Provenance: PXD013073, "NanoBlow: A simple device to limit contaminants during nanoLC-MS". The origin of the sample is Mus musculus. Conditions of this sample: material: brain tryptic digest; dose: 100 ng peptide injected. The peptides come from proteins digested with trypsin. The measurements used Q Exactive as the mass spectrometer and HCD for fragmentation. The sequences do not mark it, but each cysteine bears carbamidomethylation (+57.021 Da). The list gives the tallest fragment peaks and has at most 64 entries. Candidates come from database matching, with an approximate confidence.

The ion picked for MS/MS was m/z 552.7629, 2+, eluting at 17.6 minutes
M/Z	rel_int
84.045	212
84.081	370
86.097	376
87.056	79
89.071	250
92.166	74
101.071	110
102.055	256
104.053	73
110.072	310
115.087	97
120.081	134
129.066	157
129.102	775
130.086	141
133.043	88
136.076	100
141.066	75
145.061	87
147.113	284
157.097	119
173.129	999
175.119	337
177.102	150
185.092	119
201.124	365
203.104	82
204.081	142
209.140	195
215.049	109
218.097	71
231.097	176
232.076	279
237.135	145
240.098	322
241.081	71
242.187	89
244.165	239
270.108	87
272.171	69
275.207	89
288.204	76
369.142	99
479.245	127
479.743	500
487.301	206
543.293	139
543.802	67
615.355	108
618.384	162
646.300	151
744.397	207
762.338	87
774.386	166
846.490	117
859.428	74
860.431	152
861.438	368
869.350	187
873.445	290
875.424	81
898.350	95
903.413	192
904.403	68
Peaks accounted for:
175.12	y1+
288.20	y2+
487.30	y5+
615.36	y6+
744.40	y7+
873.45	y8+
232.08	b2+
204.08	a2+
84.05	Imm-E-H2O
86.10	Imm-L/I
101.07	Imm-Q
102.06	Imm-E
133.04	Imm-C(cam)
Sequence: ACEEQGAALR - 0.99
Mass error: +7.5 ppm
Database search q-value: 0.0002
Protein's organism: Mus musculus
Neutral mass: 1103.511 Da